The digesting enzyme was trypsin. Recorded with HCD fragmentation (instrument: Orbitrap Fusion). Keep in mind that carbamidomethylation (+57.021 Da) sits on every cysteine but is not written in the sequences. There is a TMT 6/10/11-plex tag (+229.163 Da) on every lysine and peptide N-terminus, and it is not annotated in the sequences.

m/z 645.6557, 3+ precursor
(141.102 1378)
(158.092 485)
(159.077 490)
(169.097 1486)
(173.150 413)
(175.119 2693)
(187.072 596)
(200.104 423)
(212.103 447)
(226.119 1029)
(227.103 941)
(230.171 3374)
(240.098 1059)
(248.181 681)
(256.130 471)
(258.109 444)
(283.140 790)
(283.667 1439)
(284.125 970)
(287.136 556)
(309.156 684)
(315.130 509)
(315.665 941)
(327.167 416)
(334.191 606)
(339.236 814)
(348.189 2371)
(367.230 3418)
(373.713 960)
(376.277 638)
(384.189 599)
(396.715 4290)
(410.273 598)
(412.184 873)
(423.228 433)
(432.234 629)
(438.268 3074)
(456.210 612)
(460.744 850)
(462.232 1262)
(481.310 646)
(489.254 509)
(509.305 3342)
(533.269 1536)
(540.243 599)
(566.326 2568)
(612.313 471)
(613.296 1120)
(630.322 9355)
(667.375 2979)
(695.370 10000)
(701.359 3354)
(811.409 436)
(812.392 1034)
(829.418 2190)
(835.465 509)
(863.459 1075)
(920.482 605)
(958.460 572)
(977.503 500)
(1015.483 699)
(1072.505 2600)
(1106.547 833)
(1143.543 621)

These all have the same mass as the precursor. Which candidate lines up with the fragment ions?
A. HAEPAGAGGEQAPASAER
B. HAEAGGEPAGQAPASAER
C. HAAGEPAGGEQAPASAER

C, which is HAAGEPAGGEQAPASAER. Count of matched b and y ions: 21 for A, 12 for B and 26 for C.

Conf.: very high
Interpreted peaks: int(PA-CO) at 141.102, y1-NH3 at 158.092, int(AS) at 159.077, int(PA) at 169.097, y1 at 175.119, int(GE) at 187.072, int(QA) at 200.104, int(PAG) at 226.119, int(EP) at 227.103, intact tag at 230.171, int(EQ-H2O) at 240.098, int(PAS) at 256.130, int(EQ) at 258.109, int(PAGG) at 283.140, b4++ at 283.667, int(GEP) at 284.125, y2-NH3 at 287.136, int(GEQ) at 315.130, y6++ at 315.665, int(APAS) at 327.167, a1 at 339.236, b5++ at 348.189, b1 at 367.230, b6++ at 396.715, a2 at 410.273, int(PAGGE) at 412.184, b7-H2O++ at 423.228, b7++ at 432.234, b2 at 438.268, int(PASAE) at 456.210, b8++ at 460.744, y4 at 462.232, a3 at 481.310, b9++ at 489.254, b3 at 509.305, y5 at 533.269, int(PAGGEQ) at 540.243, b4 at 566.326, y6-H2O at 612.313, y6-NH3 at 613.296, y6 at 630.322, a5 at 667.375, b5 at 695.370, y7 at 701.359, y8-H2O at 811.409, y8-NH3 at 812.392, y8 at 829.418, a7 at 835.465, b7 at 863.459, b8 at 920.482, y9 at 958.460, b9 at 977.503, y10 at 1015.483, y11 at 1072.505, b10 at 1106.547, y12 at 1143.543